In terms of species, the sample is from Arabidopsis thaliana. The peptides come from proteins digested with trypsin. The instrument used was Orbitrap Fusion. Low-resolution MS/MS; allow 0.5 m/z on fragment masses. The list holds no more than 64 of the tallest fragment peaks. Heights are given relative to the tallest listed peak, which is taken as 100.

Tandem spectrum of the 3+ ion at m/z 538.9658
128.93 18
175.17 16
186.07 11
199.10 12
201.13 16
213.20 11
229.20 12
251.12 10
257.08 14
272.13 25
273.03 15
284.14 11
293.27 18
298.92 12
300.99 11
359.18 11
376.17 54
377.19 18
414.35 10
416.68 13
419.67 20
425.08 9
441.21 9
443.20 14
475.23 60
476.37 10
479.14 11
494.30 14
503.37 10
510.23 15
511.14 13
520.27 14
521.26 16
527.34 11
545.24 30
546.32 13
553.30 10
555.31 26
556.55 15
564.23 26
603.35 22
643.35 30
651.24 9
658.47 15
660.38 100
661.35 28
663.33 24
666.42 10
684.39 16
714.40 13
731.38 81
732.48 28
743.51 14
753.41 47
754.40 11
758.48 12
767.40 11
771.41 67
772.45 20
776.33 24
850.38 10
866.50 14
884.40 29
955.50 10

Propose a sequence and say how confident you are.
KIEALESLAGQVSNR
How sure: almost certain, 99%
Competing matches: none

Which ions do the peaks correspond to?
175.17: y1 | 186.07: b3 2+ | 272.13: y2-NH3 | 359.18: y3-NH3 | 376.17: y3 | 377.19: y3 iso1 | 475.23: y4 | 476.37: y4 iso1 | 527.34: a5 | 555.31: b5 | 603.35: y5 | 643.35: y6-NH3 | 660.38: y6 | 661.35: y6 iso1 | 684.39: b6 | 731.38: y7 | 732.48: y7 iso1 | 753.41: b7-H2O | 754.40: b7-H2O iso1 | 771.41: b7 | 772.45: b7 iso1 | 866.50: b8-H2O | 884.40: b8 | 955.50: b9

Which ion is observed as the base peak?
m/z 660.38 is due to y6, that is, the last 6 residues (GQVSNR), charge 1+.

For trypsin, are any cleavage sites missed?
1: after K1.

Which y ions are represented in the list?
y1, y3, y4, y5, y6 and y7.

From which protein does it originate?
F15K9.15 protein (F15K9.15, Q9ZVS6), residues 33 to 47 (other genes whose proteins hold it: 1).